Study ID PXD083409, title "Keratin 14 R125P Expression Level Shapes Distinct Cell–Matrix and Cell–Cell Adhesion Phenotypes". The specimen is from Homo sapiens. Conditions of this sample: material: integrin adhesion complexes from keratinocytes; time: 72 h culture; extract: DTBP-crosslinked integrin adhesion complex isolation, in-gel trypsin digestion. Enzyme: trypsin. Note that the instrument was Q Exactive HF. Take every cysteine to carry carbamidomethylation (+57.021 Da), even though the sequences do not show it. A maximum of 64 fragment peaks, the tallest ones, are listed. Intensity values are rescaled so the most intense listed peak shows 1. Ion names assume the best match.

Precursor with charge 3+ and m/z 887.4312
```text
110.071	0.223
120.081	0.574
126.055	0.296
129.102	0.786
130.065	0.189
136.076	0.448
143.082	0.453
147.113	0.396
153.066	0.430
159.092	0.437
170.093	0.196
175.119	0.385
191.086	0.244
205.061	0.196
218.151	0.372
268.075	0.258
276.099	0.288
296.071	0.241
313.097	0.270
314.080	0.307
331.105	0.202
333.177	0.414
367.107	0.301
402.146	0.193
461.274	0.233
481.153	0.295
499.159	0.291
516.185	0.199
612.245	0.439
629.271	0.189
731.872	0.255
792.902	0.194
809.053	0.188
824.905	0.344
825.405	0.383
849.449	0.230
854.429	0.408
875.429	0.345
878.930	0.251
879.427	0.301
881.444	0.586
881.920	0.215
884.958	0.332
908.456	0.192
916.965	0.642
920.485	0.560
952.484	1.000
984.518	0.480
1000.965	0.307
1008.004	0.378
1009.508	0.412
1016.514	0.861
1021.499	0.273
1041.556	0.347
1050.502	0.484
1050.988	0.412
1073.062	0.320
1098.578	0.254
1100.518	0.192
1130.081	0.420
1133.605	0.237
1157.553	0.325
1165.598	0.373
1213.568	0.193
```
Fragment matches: 147.113 [y1], 218.151 [y2], 333.177 [y3], 461.274 [y4], 731.872 [y13^2+], 824.905 [y15^2+], 881.444 [y16^2+], 916.965 [y17^2+], 952.484 [y18^2+], 1016.514 [y19^2+], 1073.062 [y20^2+], 1130.081 [y21^2+], 1165.598 [y22^2+], 331.105 [b2], 402.146 [b3], 516.185 [b4], 629.271 [b5], 1100.518 [b20^2+], 129.102 [y1-18], 792.902 [y15-64^2+], 849.449 [y16-64^2+], 908.456 [y17-17^2+], 920.485 [y18-64^2+], 984.518 [y19-64^2+], 1008.004 [y19-17^2+], 1133.605 [y22-64^2+], 313.097 [b2-18], 314.080 [b2-17], 499.159 [b4-17], 612.245 [b5-17], 1213.568 [b22-17^2+], 143.082 [a1], 825.405 [y15^2+ M+1]
Leading candidate: [+42.0106]-QCANLQAAIADAEQRGEM[+15.9949]ALKDAK - 80%
Observed mass: 2659.272 Da